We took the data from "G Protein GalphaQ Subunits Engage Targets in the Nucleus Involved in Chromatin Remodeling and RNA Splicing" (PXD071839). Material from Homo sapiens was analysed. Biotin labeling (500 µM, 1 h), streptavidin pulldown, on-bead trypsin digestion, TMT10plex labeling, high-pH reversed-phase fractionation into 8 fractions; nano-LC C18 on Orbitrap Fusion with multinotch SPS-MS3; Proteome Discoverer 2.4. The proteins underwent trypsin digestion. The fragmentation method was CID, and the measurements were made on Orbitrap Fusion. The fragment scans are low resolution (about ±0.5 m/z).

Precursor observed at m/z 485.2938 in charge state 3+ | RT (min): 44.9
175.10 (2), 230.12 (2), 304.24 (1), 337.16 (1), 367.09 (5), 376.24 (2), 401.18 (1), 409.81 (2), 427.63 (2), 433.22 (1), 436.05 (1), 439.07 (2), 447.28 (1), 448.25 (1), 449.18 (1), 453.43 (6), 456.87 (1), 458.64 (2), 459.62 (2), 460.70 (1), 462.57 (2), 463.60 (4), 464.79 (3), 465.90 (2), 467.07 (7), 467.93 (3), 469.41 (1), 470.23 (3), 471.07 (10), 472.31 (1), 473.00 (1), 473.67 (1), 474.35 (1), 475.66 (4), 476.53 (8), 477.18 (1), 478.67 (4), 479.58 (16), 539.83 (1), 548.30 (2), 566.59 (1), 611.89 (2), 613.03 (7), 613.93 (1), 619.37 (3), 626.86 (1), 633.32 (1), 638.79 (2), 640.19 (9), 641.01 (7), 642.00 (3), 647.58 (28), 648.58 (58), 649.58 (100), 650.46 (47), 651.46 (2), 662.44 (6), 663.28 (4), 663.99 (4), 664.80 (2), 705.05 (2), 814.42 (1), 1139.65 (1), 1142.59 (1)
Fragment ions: 619.37 b4, 640.19 b7^2 +NNK[+304.2071], 479.58 precursor-H2O^3
Ranked matches:
1) [+304.2071]-ATAANNK[+304.2071]R (prob. 90%)
Modified residues: a TMTpro tag on the N-terminus and a TMTpro tag on K7 | Theoretical neutral mass: 1452.8658 Da | Cleavages seen: 2 of 7 | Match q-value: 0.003 | Protein: Pericentriolar material 1 protein (PCM1, Q15154) | Order not shown by the fragments: A1-A4, N5-K7